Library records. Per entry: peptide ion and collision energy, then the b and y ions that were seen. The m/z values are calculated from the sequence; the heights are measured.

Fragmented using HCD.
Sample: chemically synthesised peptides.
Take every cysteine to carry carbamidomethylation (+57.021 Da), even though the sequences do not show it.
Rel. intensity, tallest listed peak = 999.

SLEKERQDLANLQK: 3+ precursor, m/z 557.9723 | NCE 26
147.113	210	y1
201.123	230	b2
275.171	40	y2
330.166	60	b3
372.206	40	b6^2
388.255	10	y3
436.235	20	b7^2
493.749	210	b8^2
543.307	90	y9^2
550.291	80	b9^2
573.336	90	y5
585.809	60	b10^2
587.304	10	b5
607.828	200	y10^2
642.831	260	b11^2
671.875	380	y11^2
686.420	120	y6
699.373	200	b12^2
736.397	999	y12^2
763.402	220	b13^2
801.446	10	y7
929.505	10	y8

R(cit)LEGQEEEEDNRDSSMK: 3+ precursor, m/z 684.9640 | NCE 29
147.113	20	y1
271.176	50	b2
365.185	20	y3
419.198	70	y7^2
452.217	30	y4
541.233	20	y9^2
605.754	60	y10^2
670.275	120	y11^2
734.796	260	y12^2
798.826	90	y13^2
827.336	869	y14^2
837.388	10	y7
891.858	999	y15^2
948.400	150	y16^2
952.415	20	y8
1081.458	20	y9

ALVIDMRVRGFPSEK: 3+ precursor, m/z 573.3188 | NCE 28
147.113	190	y1
185.128	260	b2
276.155	20	y2
284.197	90	b3
603.824	390	y10^2
661.338	140	y11^2
717.880	350	y12^2
721.900	160	b13^2
767.414	999	y13^2
786.422	749	b14^2
823.956	110	y14^2

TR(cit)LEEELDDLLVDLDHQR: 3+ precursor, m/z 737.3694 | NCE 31
175.119	200	y1
220.622	50	y3^2
259.140	509	b2
372.224	100	b3
440.236	340	y3
441.725	80	y7^2
551.749	60	b9^2
554.809	60	y9^2
555.263	250	y4
668.347	400	y5
669.836	260	y11^2
726.378	240	y12^2
783.374	929	y6
790.899	350	y13^2
855.421	350	y14^2
882.443	999	y7
919.942	569	y15^2
976.484	969	y16^2
995.527	689	y8
1102.490	230	b9
1108.611	240	y9
1223.638	210	y10
1338.665	230	y11

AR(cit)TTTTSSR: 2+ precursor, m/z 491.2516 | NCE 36
175.119	20	y1
229.130	100	b2
262.151	30	y2
349.183	100	y3
450.231	210	y4
455.733	10	y8^2
551.278	450	y5
652.326	410	y6
753.374	999	y7

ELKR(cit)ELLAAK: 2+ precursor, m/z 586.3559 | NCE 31
147.113	609	y1
218.150	609	y2
243.134	120	b2
289.187	559	y3
371.229	50	b3
385.724	10	b6^2
402.271	240	y4
442.266	10	b7^2
465.293	689	y8^2
477.785	10	b8^2
515.355	230	y5
521.835	320	y9^2
528.314	60	b4
644.398	999	y6
657.357	20	b5
770.441	50	b6
801.483	410	y7
883.525	20	b7
929.578	220	y8
954.562	40	b8
1025.599	40	b9

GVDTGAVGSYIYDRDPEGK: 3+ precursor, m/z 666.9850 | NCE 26
147.113	10	y1
157.097	270	b2
204.134	70	y2
272.124	130	b3
273.132	10	y5^2
373.172	110	b4
430.230	230	y4
501.230	60	b6
600.299	40	b7
628.301	20	y10^2
671.817	50	y11^2
700.328	490	y12^2
749.862	360	y13^2
785.381	240	y14^2
813.892	689	y15^2
816.385	20	y7
864.415	420	y16^2
921.929	999	y17^2
979.448	40	y8
1092.532	20	y9
1255.595	10	y10
1298.590	20	b13
1399.649	20	y12

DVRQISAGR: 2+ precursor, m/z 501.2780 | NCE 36
175.119	80	y1
215.103	20	b2
232.140	10	y2
303.178	20	y3
371.204	40	b3
385.711	60	b7^2
390.210	100	y4
394.230	40	y7^2
443.764	999	y8^2
499.262	20	b4
503.294	80	y5
612.346	20	b5
631.352	140	y6
699.378	30	b6
770.416	110	b7
827.437	30	b8

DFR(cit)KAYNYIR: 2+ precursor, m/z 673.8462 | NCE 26
175.119	140	y1
263.103	320	b2
288.203	30	y2
420.188	200	b3
451.266	50	y3
464.256	250	y7^2
542.799	280	y8^2
548.283	30	b4
565.309	120	y4
616.333	350	y9^2
619.320	70	b5
728.373	350	y5
782.383	30	b6
799.410	789	y6
927.505	999	y7
1084.590	50	y8
1172.573	10	b9

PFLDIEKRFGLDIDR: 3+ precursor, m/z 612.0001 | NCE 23
175.119	100	y1
245.128	280	b2
358.213	80	b3
403.230	70	y3
473.239	80	b4
500.285	20	b8^2
560.317	270	y9^2
624.838	20	y10^2
681.380	190	y11^2
715.366	40	b6
716.385	130	b12^2
738.894	320	y12^2
795.436	999	y13^2
830.441	160	b14^2
868.970	330	y14^2

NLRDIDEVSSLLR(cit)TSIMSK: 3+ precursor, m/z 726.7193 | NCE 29
147.113	90	y1
234.145	320	y2
365.185	310	y3
428.712	240	b7^2
468.763	80	y8^2
521.762	110	b9^2
565.301	320	y5
612.346	100	b5
666.349	829	y6
727.373	380	b6
807.428	120	b14^2
823.434	400	y7
856.416	999	b7
936.518	569	y8
955.484	410	b8
1032.554	90	y18^2
1042.516	230	b9
1129.548	360	b10
1223.666	90	y11
1242.632	519	b11

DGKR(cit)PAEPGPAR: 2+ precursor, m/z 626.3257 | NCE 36
175.119	30	y1
301.151	70	b3
397.711	30	y8^2
458.236	50	b4
497.283	310	y5
626.326	50	y6
697.363	20	y7
794.416	999	y8
951.501	30	y9

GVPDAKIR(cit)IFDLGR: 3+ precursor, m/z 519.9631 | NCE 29
157.097	240	b2
232.140	40	y2
304.164	80	y5^2
345.224	440	y3
360.706	160	y6^2
460.251	360	y4
559.838	40	y9^2
595.356	440	y10^2
607.320	519	y5
652.870	519	y11^2
701.396	999	y12^2
720.404	559	y6
877.489	120	y7
990.573	80	y8